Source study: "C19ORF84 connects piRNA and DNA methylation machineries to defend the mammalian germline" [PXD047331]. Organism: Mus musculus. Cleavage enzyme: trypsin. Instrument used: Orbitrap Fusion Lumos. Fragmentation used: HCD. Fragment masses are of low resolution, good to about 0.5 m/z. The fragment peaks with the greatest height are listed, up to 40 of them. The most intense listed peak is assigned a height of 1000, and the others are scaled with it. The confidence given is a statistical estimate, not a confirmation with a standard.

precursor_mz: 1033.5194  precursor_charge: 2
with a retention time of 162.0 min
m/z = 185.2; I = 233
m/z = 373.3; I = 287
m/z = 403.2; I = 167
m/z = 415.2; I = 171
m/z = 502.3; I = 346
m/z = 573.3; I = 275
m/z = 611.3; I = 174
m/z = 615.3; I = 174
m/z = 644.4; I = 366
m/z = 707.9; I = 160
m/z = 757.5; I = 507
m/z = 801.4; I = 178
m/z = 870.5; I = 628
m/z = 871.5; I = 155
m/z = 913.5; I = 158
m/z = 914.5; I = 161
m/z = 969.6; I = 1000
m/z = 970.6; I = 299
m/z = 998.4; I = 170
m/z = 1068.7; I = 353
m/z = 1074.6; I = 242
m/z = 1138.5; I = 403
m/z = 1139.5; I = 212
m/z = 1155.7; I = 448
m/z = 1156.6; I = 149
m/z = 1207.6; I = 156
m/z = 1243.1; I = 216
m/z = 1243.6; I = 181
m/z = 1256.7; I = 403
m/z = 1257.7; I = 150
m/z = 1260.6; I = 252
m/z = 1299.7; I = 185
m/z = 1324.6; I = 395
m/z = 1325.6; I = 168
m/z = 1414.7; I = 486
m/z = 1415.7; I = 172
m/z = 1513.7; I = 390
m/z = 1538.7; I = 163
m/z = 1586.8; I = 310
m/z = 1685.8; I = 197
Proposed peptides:
1. LGEDITLWGM[Oxidation]ELGLLSM[Oxidation]R, probability 60%
2. another sequence or form, probability 40%
Observed mass: 2065.024 Da
Annotated peaks: b4 415.2 | b6-H2O 611.3 | y10 1138.5 | y10 iso1 1139.5 | b11-H2O 1243.6 | y11 1324.6 | y11 iso1 1325.6 | y13 1538.7